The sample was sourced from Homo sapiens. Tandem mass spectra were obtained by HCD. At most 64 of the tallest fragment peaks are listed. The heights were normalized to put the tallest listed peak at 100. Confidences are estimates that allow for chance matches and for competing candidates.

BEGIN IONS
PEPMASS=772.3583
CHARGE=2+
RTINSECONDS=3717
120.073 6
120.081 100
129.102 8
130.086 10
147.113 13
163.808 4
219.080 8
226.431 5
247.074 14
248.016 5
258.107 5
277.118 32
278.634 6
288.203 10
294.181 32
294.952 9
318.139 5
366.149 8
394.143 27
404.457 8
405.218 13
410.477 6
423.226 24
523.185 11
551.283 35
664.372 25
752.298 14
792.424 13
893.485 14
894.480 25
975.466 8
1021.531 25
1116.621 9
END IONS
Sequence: (ac)-SMFDQTQIQEFK
Probability correct: 99%
Other contenders: -
Modifications: acetylation on the N-terminus
Precursor error: -0.3 ppm
Organism: Homo sapiens
Neutral mass: 1542.702 Da
Residues whose order the peaks leave open: S1-D4
Matched peaks:
F immonium: 120.081
y1-18: 129.102
y1-17: 130.086
y1: 147.113
int QE: 258.107
int EF: 277.118
y2: 294.181
int MFD: 394.143
y3-18: 405.218
y3: 423.226
b4: 523.185
y4: 551.283
y5: 664.372
b6: 752.298
y6: 792.424
y7: 893.485
y8: 1021.531